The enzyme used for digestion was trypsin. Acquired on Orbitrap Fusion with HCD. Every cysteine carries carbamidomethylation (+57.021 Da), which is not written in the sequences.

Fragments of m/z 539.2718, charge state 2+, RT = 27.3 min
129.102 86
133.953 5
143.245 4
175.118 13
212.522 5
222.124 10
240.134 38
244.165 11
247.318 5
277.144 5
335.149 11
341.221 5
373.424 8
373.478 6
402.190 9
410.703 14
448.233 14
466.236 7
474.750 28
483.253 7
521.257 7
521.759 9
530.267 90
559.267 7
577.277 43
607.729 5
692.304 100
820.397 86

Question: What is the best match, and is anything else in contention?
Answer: EKKDELCR - very high, 99%

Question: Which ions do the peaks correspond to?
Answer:
175.12 y1
240.13 b2-18
335.15 y2
402.19 y6-17^2
410.70 y6^2
448.23 y3
466.24 y7-17^2
474.75 y7^2
483.25 b4-18
530.27 precursor-18^2
559.27 y4-18
577.28 y4
692.30 y5
820.40 y6